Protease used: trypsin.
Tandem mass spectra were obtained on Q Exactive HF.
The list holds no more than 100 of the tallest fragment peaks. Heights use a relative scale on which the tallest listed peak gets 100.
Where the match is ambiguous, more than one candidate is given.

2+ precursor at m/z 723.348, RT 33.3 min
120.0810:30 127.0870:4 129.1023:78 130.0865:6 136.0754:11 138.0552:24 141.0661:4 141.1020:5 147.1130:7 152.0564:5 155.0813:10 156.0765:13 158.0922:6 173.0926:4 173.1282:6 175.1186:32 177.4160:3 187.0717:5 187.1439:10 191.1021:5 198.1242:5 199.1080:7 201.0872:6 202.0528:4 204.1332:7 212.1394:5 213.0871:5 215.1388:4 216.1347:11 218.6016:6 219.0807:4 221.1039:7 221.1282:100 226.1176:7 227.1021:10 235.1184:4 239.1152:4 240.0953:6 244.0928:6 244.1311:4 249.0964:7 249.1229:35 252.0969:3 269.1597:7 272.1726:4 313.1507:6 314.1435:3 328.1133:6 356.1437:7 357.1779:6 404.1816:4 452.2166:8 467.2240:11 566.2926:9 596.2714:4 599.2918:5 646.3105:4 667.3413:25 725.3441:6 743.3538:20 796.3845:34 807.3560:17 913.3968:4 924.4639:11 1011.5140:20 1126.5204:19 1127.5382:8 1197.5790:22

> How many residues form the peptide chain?
It has 12 residues.

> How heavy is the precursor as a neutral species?
It is 1444.681 Da, since (m/z − 1.00728) × 2 gives that value.

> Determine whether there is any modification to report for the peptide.
No, there is none to report.

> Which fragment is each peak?
175.1186 [y1], 467.2240 [y3], 566.2926 [y4], 667.3413 [y5], 796.3845 [y6], 924.4639 [y7], 1011.5140 [y8], 1126.5204 [y9], 1197.5790 [y10], 599.2918 [y10²⁺], 249.1229 [b2], 158.0922 [y1-NH3], 221.1282 [a2], 187.0717 [AD internal], 198.1242 [SK-H2O internal], 216.1347 [SK internal], 120.0810 [Imm-F], 136.0754 [Imm-Y]

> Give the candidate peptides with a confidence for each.
TFADSKETVYER
Conf.: 99%

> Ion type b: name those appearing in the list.
b2.